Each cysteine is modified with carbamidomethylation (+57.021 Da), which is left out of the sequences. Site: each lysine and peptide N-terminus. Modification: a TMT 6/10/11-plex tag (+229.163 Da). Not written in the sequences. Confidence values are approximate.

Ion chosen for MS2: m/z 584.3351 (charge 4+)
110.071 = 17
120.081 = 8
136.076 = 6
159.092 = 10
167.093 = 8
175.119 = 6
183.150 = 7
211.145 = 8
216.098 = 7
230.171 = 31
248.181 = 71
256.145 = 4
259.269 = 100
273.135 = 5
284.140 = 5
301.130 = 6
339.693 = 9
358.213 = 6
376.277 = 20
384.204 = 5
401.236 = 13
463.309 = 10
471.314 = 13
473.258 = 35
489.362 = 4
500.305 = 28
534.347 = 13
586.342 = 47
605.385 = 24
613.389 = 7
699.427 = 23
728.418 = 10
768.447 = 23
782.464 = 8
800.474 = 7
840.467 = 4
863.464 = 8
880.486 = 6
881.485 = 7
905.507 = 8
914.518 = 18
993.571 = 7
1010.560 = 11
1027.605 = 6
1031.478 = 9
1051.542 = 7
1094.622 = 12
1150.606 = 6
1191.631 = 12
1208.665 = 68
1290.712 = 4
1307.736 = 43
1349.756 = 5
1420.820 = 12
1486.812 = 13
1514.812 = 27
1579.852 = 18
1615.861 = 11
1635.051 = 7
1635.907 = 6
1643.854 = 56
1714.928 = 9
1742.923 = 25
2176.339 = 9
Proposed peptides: {"NELITNLVNTLSTCRK": "99%"}
Modified residues: only the fixed ones; Chemical formula: C94[13C]8H178N26[15N]2O31S; Theoretical neutral mass: 2333.3143 Da; Matched intensity: 36%; Bonds covered: 11 of 15; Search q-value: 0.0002; Order taken from the database: N1-E2, S12-R15
What each peak is:
tag ion	230.171
y1	376.277
b2	473.258
b3	586.342
b4	699.427
b5-H2O	782.464
b5	800.474
y5-NH3	863.464
y5	880.486
b6	914.518
y6	993.571
b7	1027.605
y7	1094.622
y8-NH3	1191.631
y8	1208.665
y9-NH3	1290.712
y9	1307.736
y10	1420.820
y12	1635.907

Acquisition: The sample comes from Bacillus subtilis PY79. Sample details: strain: PY79; material: mature spores; extract: high pH reversed-phase peptide fraction; fraction: 8. Proteins were cut into peptides with trypsin. The instrument in this experiment was Orbitrap Fusion.